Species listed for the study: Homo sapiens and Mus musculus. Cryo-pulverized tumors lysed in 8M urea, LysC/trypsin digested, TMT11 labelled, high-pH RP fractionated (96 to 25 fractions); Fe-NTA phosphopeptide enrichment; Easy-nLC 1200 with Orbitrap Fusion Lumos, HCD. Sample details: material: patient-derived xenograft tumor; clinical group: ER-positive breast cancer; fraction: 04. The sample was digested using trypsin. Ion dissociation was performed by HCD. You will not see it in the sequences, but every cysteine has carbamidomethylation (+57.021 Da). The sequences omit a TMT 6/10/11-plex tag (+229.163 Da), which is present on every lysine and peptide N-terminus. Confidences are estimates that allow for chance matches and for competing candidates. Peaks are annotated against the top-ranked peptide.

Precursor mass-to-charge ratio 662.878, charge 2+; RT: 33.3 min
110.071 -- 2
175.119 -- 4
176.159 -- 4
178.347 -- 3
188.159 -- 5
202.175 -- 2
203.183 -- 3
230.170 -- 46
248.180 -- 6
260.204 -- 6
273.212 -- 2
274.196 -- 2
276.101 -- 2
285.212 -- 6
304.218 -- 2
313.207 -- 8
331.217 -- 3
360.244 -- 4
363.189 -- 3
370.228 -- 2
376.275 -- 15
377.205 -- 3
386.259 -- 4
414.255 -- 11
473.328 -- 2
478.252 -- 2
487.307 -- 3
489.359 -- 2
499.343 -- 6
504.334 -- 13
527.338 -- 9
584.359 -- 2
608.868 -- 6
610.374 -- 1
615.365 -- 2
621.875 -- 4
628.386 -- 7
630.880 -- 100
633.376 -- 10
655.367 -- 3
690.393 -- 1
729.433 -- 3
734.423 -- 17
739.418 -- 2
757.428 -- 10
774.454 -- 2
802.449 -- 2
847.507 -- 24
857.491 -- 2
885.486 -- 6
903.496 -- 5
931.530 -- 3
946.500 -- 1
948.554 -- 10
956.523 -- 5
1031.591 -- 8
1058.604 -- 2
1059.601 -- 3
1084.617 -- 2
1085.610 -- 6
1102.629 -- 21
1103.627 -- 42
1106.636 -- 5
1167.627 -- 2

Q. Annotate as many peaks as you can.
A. 376.275 = y1, 504.334 = y2, 633.376 = y3, 734.423 = y4, 847.507 = y5, 948.554 = y6, 377.205 = b1, 478.252 = b2, 487.307 = y2-NH3, 615.365 = y3-H2O, 931.530 = y6-NH3, 414.255 = b2-CH4SO, 527.338 = b3-CH4SO, 628.386 = b4-CH4SO, 757.428 = b5-CH4SO, 885.486 = b6-CH4SO, 630.880 = parent-CH4SO(2+), 230.170 = cleaved tag

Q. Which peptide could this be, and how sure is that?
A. M[Oxidation]TITEQK (very strong, 99%)